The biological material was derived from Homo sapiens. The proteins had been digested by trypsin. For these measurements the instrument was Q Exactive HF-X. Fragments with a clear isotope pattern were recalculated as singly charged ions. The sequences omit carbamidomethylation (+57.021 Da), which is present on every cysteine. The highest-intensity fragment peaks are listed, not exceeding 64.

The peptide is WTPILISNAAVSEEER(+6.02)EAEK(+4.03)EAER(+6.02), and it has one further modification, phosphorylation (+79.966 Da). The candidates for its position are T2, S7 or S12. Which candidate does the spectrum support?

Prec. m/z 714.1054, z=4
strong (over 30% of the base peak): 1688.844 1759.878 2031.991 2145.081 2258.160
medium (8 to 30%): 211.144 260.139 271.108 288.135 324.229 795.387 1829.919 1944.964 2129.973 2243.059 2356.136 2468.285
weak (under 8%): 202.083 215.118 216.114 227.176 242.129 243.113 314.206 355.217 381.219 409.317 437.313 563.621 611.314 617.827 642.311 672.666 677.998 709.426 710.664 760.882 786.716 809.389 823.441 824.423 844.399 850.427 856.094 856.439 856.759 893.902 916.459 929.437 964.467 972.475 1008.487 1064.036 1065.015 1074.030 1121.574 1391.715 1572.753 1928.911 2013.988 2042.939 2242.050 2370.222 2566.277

Modification at S12 explains y15 2+ at 929.437, y16 at 1928.911 and y17 at 2042.939; modification at S7 does not. b2 at 288.135, y18 at 2129.973 and y20 at 2356.136 can be matched with the modification on S12, but not with it on T2. With the modification at S12, the peptide reads WTPILISNAAVS(+79.97)EEER(+6.02)EAEK(+4.03)EAER(+6.02).

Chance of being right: 99%
Annotation: y18-H3PO4 = 2031.991, y20-H3PO4 = 2258.160, y15-H3PO4 = 1759.878, y14-H3PO4 = 1688.844, y19-H3PO4 = 2145.081, y20 = 2356.136, y18 = 2129.973, PI internal = 211.144, y17-H3PO4 = 1944.964, PIL internal = 324.229, y13-H3PO4 2+ = 795.387, y22-H3PO4 = 2468.285, b2 = 288.135, a2 = 260.139, y19 = 2243.059, y17 = 2042.939, IL internal = 227.176, y22 = 2566.277, y16 = 1928.911, y18 3+ = 710.664, y11 = 1391.715, PILI internal = 437.313, y12 2+ = 760.882, SN internal = 202.083, y15 2+ = 929.437, y22 3+ = 856.094, LIS internal = 314.206, y3 = 381.219